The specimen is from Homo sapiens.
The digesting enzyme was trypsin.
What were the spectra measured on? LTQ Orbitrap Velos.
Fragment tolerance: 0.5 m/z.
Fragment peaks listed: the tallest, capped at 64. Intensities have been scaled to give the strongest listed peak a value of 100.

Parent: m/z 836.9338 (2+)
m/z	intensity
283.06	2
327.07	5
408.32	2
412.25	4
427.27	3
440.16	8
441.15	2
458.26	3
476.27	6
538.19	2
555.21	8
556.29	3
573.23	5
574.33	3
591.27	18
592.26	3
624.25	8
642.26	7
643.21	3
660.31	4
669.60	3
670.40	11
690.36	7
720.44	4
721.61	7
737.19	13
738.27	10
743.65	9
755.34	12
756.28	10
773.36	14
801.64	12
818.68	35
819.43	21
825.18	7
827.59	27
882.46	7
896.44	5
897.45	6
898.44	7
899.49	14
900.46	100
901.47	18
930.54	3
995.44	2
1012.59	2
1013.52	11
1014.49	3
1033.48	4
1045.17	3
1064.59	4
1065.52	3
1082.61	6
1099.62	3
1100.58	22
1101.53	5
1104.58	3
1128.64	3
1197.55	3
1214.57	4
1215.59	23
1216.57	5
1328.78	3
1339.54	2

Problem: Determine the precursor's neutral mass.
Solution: 1671.853 Da, calculated as (m/z − 1.00728) × 2.

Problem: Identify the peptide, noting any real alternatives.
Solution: ETNLDSLPLVDTHSK[Label:2H(4)]
Reliability: 90%

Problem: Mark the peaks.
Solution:
m/z 327.07: b(3)-H2O
m/z 440.16: b(4)-H2O
m/z 476.27: y(4)
m/z 555.21: b(5)-H2O
m/z 591.27: y(5)
m/z 592.26: y(5) isotope
m/z 642.26: b(6)-H2O
m/z 660.31: b(6)
m/z 690.36: y(6)
m/z 755.34: b(7)-H2O
m/z 773.36: b(7)
m/z 882.46: y(8)-H2O
m/z 900.46: y(8)
m/z 901.47: y(8) isotope
m/z 1013.52: y(9)
m/z 1014.49: y(9) isotope
m/z 1064.59: b(10)-H2O
m/z 1100.58: y(10)
m/z 1101.53: y(10) isotope
m/z 1197.55: b(11)
m/z 1215.59: y(11)
m/z 1216.57: y(11) isotope
m/z 1328.78: y(12)

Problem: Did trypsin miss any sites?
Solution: It has none.